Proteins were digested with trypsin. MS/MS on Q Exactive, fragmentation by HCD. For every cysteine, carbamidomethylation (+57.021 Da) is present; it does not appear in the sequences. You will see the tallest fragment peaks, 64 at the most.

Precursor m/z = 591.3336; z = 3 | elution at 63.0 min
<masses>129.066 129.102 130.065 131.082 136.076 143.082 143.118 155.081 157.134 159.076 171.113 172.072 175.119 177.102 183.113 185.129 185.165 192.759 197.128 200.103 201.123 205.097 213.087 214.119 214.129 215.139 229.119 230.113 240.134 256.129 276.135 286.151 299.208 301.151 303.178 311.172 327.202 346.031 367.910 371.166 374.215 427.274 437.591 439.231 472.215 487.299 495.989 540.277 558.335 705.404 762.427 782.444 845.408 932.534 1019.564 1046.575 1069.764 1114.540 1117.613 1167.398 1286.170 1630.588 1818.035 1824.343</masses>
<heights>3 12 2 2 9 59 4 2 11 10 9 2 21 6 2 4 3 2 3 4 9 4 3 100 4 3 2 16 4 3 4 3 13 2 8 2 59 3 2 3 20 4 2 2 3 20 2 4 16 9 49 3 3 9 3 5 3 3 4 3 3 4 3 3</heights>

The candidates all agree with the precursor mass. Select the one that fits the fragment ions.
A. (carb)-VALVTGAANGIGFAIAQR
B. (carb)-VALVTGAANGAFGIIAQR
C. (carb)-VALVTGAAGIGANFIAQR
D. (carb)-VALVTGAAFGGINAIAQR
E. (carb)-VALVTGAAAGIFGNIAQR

Choose A, (carb)-VALVTGAANGIGFAIAQR. b and y ions matched: 13 for A, 10 for B, 9 for C, 10 for D and 9 for E.

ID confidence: probable
Fragment ions:
214.119  b2
143.082  b1
327.202  b3
762.427  y7
175.119  y1
487.299  y4
374.215  y3
558.335  y5
230.113  int. TGA
299.208  a3
157.134  int. AL-CO
159.076  int. TG
201.123  int. VT
932.534  y9
705.404  y6
171.113  int. GI
303.178  y2
177.102  int. GF-CO
1046.575  y10
200.103  int. AQ
143.118  int. GI-CO
205.097  int. GF
185.129  int. AL
276.135  int. GFA
1117.613  y11
129.066  int. GA
286.151  y2-NH3
131.082  int. TG-CO
172.072  int. NG
301.151  int. TGAA
183.113  int. VT-H2O